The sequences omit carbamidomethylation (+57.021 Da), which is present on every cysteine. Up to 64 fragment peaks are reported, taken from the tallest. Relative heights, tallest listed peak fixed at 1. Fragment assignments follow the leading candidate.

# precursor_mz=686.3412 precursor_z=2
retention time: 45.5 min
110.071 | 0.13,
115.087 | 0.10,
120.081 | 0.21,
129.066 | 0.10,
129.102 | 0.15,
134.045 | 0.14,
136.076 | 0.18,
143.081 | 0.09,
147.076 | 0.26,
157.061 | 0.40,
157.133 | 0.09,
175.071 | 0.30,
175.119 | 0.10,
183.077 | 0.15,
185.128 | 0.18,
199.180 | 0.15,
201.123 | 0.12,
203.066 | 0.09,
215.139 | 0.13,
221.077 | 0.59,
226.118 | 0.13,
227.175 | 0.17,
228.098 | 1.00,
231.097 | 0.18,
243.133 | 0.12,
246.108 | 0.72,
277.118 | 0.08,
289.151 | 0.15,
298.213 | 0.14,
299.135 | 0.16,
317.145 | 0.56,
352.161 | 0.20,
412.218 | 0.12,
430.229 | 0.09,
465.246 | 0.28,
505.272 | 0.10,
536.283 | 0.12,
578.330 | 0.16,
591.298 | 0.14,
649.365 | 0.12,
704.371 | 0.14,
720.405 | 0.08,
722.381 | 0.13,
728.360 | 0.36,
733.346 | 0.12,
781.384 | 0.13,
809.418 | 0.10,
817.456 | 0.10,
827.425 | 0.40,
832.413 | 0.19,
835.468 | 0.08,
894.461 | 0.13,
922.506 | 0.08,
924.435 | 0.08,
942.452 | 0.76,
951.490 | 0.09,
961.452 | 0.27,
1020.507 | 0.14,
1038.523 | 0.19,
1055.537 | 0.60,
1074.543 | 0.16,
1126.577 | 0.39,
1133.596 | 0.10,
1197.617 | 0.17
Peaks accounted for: 134.045 = y1 +D | 221.077 = y2 +S | 591.298 = y6 | 728.360 = y7 +H | 827.425 = y8 +V | 942.452 = y9 +D | 1055.537 = y10 +L | 1126.577 = y11 +A | 1197.617 = y12 +A | 175.071 = b2 +SS | 246.108 = b3 +A | 317.145 = b4 +A | 430.229 = b5 +L | 781.384 = b8 +DVH | 894.461 = b9 +I | 951.490 = b10 +G | 1038.523 = b11 +S | 203.066 = y2-H2O | 809.418 = y8-H2O | 924.435 = y9-H2O | 157.061 = b2-H2O | 228.098 = b3-H2O | 299.135 = b4-H2O | 412.218 = b5-H2O | 1020.507 = b11-H2O | 1133.596 = b12-H2O | 147.076 = a2 | 289.151 = a4 | 115.087 = internal AA-CO | 143.081 = internal AA | 157.133 = internal AL-CO | 185.128 = internal AL | 201.123 = internal SL | 352.161 = internal DVH | 465.246 = internal LDVH | 110.071 = imm(H)
Likeliest peptide: SSAALDVHIGSLSD
Estimated confidence: 99%
PTMs: none
Molecular formula: C57H94N16O23
Theoretical neutral mass: 1370.6678 Da
Intensity explained: 71%
Bond coverage: 12 of 13
Protein match: Insulin-degrading enzyme (IDE, P14735)
Protein's organism: Homo sapiens

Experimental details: The origin of the sample is Homo sapiens. Fragmentation type: HCD.